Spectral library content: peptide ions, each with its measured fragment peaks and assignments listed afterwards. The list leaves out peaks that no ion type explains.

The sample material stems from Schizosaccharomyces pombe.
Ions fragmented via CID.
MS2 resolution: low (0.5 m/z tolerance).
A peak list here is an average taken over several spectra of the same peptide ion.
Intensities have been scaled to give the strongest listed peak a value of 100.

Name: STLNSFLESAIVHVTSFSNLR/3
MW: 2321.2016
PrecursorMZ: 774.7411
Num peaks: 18
530.9 13 y9(2+)
636.8 25 y11(2+) or y17(3+)
672.7 16 y12(2+)
700.8 8 b13(2+)
712.4 29 y19(3+)
716.1 37 y13(2+)
723.5 14 y6
750.1 6 b14(2+)
780.6 7 y14(2+)
824.5 21 y7
825.6 6 y7 iso1
837.2 74 y15(2+)
910.7 64 y16(2+)
923.5 11 y8
954.2 67 y17(2+)
1002.3 27 y18-H2O(2+)
1011.3 100 y18(2+)
1067.5 35 y19(2+)
Estimated confidence: 0.99

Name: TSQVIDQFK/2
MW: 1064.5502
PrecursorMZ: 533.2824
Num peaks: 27
189.1 5 b2
294.2 12 y2
299.2 4 b3-H2O
317.2 12 b3
388.3 6 a4
398.2 7 b4-H2O
404.2 6 y3-H2O
405.3 8 y3-NH3
416.2 34 b4
422.3 17 y3
430.4 71 y7-H2O(2+)
439.2 44 y7(2+)
482.9 7 y8(2+)
501.3 5 a5
511.3 17 b5-H2O
524.2 100 parent-H2O(2+)
537.3 6 y4
644.3 9 b6
650.3 97 y5
651.3 10 y5 iso1
749.4 74 y6
750.4 10 y6 iso1
772.4 6 b7
859.6 4 y7-H2O
860.5 13 y7-NH3
877.5 23 y7
919.4 13 b8
Estimated confidence: 0.99